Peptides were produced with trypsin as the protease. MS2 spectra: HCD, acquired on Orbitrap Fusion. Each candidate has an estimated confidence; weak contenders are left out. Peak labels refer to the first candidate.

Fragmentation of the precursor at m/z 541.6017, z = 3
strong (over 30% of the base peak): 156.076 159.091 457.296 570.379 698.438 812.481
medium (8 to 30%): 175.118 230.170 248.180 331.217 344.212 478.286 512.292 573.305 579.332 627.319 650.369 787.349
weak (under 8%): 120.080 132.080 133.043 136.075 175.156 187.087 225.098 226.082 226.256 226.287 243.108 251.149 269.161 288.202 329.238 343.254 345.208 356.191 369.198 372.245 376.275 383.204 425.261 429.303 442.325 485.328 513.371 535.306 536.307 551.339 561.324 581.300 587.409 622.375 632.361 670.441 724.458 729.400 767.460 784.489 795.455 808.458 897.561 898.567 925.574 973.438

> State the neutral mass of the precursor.
In daltons, 1621.783, from (m/z − 1.00728) × 3.

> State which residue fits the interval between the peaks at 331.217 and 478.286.
Observed 147.069, residue mass 147.068, matched to phenylalanine (F).

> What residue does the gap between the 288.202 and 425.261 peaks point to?
The match is histidine (H): gap 137.059, residue mass 137.059.

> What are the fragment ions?
immonium F at 120.08 | immonium C(cam) at 133.04 | immonium W at 159.09 | y1 at 175.12 | tag ion at 230.17 | y2 at 288.20 | b1 at 331.22 | y3 at 425.26 | b2 at 478.29 | y4 at 512.29 | a3 at 551.34 | b3-H2O at 561.32 | b3 at 579.33 | a4 at 622.38 | y5 at 627.32 | b4-H2O at 632.36 | b4 at 650.37 | y6 at 787.35

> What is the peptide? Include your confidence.
[TMT6plex]-TFTAWC[Carbamidomethyl]N[Deamidated]SHLR (near certain)

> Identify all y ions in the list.
y1, y2, y3, y4, y5 and y6.

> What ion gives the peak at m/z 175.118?
m/z 175.118 is labelled y1, which refers to the last residue (R), charge 1+.

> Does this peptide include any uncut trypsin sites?
Zero missed sites.